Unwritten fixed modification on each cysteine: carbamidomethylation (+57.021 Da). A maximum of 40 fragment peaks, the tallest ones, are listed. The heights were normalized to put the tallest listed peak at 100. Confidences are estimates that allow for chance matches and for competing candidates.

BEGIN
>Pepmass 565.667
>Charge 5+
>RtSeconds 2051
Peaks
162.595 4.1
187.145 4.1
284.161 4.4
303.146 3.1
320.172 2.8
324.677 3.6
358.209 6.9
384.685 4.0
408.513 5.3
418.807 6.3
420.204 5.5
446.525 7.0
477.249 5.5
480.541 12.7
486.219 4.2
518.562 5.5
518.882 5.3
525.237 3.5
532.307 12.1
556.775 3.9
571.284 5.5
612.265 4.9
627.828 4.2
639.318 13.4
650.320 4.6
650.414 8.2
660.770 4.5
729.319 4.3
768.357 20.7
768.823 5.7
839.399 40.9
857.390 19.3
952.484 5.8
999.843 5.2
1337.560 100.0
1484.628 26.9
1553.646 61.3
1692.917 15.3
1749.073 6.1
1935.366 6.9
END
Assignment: YRPSSEHHNDNFSLSTIAEGSHPNK
Match confidence: 0.90
Alternative assignments: n/a
Matched intensity: 70% | Bond coverage: 10 of 24 | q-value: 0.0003 | Precursor neutral mass: 2823.299 Da | Stretches of unproven order: Y1-R2, P3-H7, H8-D10, S13-T16, G20-H22, P23-K25
Peak identities:
- b2-NH3, 303.146
- b2, 320.172
- y3, 358.209
- y7^2, 384.685
- b10^3, 408.513
- y8^2, 420.204
- b11^3, 446.525
- b10^2, 612.265
- y6, 639.318
- b11-NH3^2, 660.770
- y7, 768.357
- y8, 839.399
- b7, 857.390
- y9, 952.484
- b11, 1337.560
- b12, 1484.628
- b13-H2O, 1553.646

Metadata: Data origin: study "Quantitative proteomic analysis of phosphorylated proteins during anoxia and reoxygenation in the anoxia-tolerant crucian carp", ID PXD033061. Organism(s): Carassius carassius. Protease: trypsin. Acquired on Q Exactive.